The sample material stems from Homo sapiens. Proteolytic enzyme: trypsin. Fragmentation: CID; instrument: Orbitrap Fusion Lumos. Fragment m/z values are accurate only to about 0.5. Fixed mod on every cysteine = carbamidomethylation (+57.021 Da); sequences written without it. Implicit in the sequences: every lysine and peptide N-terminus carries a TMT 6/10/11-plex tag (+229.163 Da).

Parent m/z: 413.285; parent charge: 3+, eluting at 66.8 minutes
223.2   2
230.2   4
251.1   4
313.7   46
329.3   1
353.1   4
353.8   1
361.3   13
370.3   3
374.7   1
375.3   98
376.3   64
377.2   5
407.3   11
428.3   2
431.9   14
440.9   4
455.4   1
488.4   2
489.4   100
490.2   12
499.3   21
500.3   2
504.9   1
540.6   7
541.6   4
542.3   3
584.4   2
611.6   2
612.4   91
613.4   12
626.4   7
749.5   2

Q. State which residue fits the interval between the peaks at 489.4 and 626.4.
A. Difference 137.0, in line with histidine (H) (residue mass 137.1).

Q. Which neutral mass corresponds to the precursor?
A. Using (m/z − 1.00728) × 3, the mass is 1236.833 Da.

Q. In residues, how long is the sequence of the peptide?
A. Residue count: 7.

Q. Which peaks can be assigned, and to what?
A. {"376.3": "y1", "489.4": "y2", "626.4": "y3", "313.7": "y3++", "370.3": "y4++", "428.3": "b2", "499.3": "b3", "612.4": "b4", "749.5": "b5", "375.3": "b5++", "431.9": "b6++", "361.3": "y4-H2O++", "407.3": "precursor-H2O+++", "377.2": "y1 M+1", "490.2": "y2 M+1", "500.3": "b3 M+1", "613.4": "b4 M+1"}

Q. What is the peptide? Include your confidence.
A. VVALHLK (firm)